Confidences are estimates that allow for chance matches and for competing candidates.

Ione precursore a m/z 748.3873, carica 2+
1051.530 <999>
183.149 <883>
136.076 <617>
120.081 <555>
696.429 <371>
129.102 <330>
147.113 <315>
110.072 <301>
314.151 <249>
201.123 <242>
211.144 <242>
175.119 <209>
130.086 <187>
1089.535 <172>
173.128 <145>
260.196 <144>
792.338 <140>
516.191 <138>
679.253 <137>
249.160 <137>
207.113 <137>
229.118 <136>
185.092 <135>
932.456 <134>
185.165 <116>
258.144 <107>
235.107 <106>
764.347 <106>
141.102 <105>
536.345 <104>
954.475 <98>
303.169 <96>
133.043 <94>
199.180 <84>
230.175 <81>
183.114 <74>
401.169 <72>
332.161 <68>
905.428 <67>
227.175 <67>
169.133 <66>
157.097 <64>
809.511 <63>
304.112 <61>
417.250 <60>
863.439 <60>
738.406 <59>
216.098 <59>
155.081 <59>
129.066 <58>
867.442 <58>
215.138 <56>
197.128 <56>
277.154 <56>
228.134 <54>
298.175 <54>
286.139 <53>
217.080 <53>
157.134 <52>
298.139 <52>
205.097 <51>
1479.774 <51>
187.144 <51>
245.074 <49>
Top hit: FSPIPSESDYILK
Chance of being right: 99%
Modified residues: none; Molecular formula: C70H106N14O22; Monoisotopic mass: 1494.7606 Da; Backbone bonds with an ion: 9 of 12; Source protein: Proliferation-associated protein 2G4 (LOC118268095, A0A2H1WJA6); Measured neutral mass: 1494.760 Da; Specificity: one end was not made by the enzyme
Fragment matches: 120.081 -> Imm-F; 129.102 -> y1-H2O; 130.086 -> y1-NH3; 136.076 -> Imm-Y; 147.113 -> y1; 207.113 -> a2; 235.107 -> b2; 260.196 -> y2; 298.175 -> int(SPI); 304.112 -> int(SES); 314.151 -> b3-H2O; 332.161 -> b3; 401.169 -> int(PSES); 516.191 -> int(PSESD); 536.345 -> y4; 679.253 -> int(PSESDY); 738.406 -> y6; 867.442 -> y7; 954.475 -> y8; 1051.530 -> y9

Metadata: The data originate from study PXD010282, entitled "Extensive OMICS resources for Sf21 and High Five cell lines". The study's record names Spodoptera frugiperda and Trichoplusia ni. The sample: strain: Sf21; material: cells; extract: tryptic peptides, high pH reversed-phase prefractionated; method: MaxQuant Andromeda peak list, HCD FTMS. The protease used was trypsin. The software merged each recognised isotope cluster into one peak at charge 1.